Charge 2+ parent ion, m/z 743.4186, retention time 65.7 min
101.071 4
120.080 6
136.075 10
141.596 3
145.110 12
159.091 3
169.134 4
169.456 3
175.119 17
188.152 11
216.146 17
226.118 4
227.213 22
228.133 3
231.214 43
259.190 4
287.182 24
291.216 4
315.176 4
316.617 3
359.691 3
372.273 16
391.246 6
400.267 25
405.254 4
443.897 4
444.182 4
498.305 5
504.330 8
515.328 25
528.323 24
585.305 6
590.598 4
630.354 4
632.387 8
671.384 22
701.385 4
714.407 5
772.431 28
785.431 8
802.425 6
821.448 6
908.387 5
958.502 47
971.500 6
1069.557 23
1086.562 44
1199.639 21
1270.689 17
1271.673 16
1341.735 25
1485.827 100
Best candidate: [+144.1021]-AALQWAADNLLR
Match probability: 0.99
PTMs: an iTRAQ 4-plex tag on the N-terminus; Theoretical neutral mass: 1484.8221 Da; Precursor error: +0.3 ppm; Explained intensity: 68%; Backbone bonds with an ion: 9 of 11
Ions assigned:
  175.119 y1
  515.328 y4
  630.354 y5
  701.385 y6
  772.431 y7
  958.502 y8
  1086.562 y9
  1199.639 y10
  1270.689 y11
  216.146 b1
  287.182 b2
  400.267 b3
  528.323 b4
  714.407 b5
  785.431 b6
  971.500 b8
  498.305 y4-NH3
  1069.557 y9-NH3
  188.152 a1
  259.190 a2
  372.273 a3
  1485.827 precursor
  228.133 int(NL)
  101.071 immonium Q
  159.091 immonium W
  145.110 intact tag

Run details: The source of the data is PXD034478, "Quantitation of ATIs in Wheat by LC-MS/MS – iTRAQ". Species listed for the study: Triticum aestivum and Triticum turgidum subsp. durum. Conditions of this sample: material: wholemeal flour (grain); extract: total extractable protein (50% 1-propanol, Tris-HCl, DTT), tryptic peptides; itraq mix: control cultivar (114, 116) and ATI-silenced line (115, 117). Digested with trypsin. Measurements were performed with Q Exactive HF as the instrument.